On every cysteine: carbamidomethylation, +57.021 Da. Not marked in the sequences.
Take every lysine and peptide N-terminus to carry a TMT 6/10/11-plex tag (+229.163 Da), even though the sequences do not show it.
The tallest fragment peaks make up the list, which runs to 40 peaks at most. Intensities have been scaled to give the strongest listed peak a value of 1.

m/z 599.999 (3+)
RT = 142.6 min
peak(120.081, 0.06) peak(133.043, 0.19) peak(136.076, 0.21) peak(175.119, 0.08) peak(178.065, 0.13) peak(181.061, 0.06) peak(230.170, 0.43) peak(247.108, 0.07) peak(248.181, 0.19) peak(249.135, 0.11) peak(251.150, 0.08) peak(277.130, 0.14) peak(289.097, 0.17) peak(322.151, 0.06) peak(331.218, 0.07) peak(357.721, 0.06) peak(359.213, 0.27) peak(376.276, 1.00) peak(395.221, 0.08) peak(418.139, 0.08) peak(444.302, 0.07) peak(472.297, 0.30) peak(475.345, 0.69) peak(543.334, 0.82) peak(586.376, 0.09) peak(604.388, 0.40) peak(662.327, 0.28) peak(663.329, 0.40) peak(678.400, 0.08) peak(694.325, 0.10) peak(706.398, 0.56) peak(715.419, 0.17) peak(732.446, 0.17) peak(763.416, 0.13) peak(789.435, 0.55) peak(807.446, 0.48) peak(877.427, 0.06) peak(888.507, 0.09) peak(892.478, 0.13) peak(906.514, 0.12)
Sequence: ELAYTVCQEVK (very high, 99%)
Modified residues: only the fixed ones
Chemical formula: C74[13C]8H134N16[15N]2O24S
Monoisotopic mass: 1796.9748 Da
Taxon: Homo sapiens
Order taken from the database: none
Ions assigned: 133.043 (Imm-C(cam)); 136.076 (Imm-Y); 230.170 (intact tag); 289.097 (int(CQ)); 331.218 (a1); 357.721 (y4-H2O 2+); 359.213 (b1); 376.276 (y1); 418.139 (int(CQE)); 444.302 (a2); 472.297 (b2); 475.345 (y2); 543.334 (b3); 586.376 (y3-H2O); 604.388 (y3); 678.400 (a4); 706.398 (b4); 715.419 (y4-NH3); 732.446 (y4); 789.435 (b5-H2O); 807.446 (b5); 888.507 (b6-H2O); 892.478 (y5); 906.514 (b6)

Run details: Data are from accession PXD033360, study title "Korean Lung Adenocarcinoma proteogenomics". Species sampled: Homo sapiens. Recorded for this sample: material: lung tissue; clinical group: never-smoker lung adenocarcinoma without EGFR or ALK alteration; extract: tryptic peptides, high-pH reversed-phase fraction, global proteome; fraction: 13. Digest: trypsin. MS/MS on Q Exactive, fragmentation by HCD.